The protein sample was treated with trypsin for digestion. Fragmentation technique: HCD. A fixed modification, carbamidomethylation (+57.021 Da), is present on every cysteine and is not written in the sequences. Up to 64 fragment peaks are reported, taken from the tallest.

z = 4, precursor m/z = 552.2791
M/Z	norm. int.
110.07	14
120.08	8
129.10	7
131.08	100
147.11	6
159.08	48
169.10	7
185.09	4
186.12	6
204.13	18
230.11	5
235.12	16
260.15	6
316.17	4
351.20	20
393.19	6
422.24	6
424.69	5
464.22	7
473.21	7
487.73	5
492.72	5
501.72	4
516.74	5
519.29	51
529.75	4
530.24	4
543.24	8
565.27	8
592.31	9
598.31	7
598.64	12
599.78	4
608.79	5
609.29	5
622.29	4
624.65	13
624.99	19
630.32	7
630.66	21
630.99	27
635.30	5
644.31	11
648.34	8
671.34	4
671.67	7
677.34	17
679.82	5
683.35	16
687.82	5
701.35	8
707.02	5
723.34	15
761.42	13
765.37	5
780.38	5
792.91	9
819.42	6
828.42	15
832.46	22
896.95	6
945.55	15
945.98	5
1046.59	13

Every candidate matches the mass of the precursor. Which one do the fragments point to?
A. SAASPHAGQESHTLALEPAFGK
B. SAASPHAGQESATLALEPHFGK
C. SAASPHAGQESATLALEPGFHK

Final answer: A, SAASPHAGQESHTLALEPAFGK.

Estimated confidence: firm
Interpreted peaks:
- a2, 131.08
- y5, 519.29
- b2, 159.08
- y18 3+ M+1, 630.99
- y8, 832.46
- y18 3+, 630.66
- y3, 351.20
- y2, 204.13
- internal PH, 235.12
- y20 3+, 683.35
- y16 2+, 828.42
- y9, 945.55
- b15 2+, 723.34
- imm(H), 110.07
- y10, 1046.59
- y7, 761.42
- y17 3+ M+1, 598.64
- y15 2+, 792.91
- y6, 648.34
- imm(F), 120.08
- internal PA, 169.10
- y17 3+, 598.31
- y6-H2O, 630.32
- y1-H2O, 129.10
- y5 2+, 260.15
- y4, 422.24
- y17 2+, 896.95
- internal ASPH, 393.19
- y2-H2O, 186.12
- y1, 147.11
- y16-H2O 2+, 819.42
- b3, 230.11
- y21 3+, 707.02
- b14 2+, 687.82
- internal PAF, 316.17
- b7, 622.29
- internal SP, 185.09